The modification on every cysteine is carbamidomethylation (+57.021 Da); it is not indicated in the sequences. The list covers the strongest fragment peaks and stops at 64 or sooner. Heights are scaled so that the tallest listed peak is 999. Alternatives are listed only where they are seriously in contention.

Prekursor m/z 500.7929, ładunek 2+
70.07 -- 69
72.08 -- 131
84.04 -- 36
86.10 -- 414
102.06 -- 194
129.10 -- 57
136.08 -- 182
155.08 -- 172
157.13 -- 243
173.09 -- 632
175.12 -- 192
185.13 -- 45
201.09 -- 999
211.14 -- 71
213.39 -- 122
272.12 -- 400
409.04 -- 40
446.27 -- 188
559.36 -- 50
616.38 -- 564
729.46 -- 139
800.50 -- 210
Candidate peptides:
#1 AEALGLTAVR, probability 99%
Chemical formula: C43H77N13O14
Intensity explained: 86%
Bond coverage: 6 of 9
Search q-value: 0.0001
Order not fixed by the main ion series: A1-E2, T7-V9
Fragment ions: 175.12 (y1) | 446.27 (y4) | 559.36 (y5) | 616.38 (y6) | 729.46 (y7) | 800.50 (y8) | 201.09 (b2) | 272.12 (b3) | 173.09 (a2) | 157.13 (int AL-CO) | 185.13 (int AL) | 72.08 (imm. V) | 84.04 (imm. E-H2O) | 86.10 (imm. L/I) | 102.06 (imm. E)

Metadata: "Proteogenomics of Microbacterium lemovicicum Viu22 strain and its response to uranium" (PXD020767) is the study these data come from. The sample was prepared from Microbacterium sp. LEw-1055. Sample details: strain: Viu22. Protease for the digest: trypsin. Spectra were acquired on Q Exactive HF.